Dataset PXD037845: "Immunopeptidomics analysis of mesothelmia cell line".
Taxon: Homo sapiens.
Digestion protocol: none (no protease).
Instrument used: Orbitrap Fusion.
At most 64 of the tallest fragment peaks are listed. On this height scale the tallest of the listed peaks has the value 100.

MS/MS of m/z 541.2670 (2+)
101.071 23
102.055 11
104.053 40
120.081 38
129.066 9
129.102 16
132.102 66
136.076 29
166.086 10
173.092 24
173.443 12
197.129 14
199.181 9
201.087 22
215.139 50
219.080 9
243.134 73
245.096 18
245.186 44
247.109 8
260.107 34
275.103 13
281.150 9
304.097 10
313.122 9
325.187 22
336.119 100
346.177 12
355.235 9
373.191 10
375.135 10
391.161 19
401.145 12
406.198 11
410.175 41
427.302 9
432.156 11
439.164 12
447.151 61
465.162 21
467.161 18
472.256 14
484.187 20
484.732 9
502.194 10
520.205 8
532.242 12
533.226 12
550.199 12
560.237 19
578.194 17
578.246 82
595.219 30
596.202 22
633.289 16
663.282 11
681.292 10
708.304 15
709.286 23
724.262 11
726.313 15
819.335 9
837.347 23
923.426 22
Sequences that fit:
#1 IEYGDMQLI, 99%
Elemental formula: C48H76N10O16S; Calculated monoisotopic mass: 1080.5161 Da; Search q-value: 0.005; Source protein: 6-phosphogluconate dehydrogenase, decarboxylating (PGD, P52209); Residues: 190-198
Peak labels: 101.071: Imm-Q, 102.055: Imm-E, 104.053: Imm-M, 132.102: y1, 136.076: Imm-Y, 215.139: a2, 243.134: b2, 245.186: y2, 304.097: int GDM, 336.119: int YGD, 355.235: y3-H2O, 373.191: int MQL, 375.135: int DMQ, 406.198: b3, 432.156: int GDMQ, 465.162: int EYGD, 467.161: int YGDM, 560.237: b5-H2O, 578.246: b5, 681.292: a6, 709.286: b6, 819.335: b7-H2O, 837.347: b7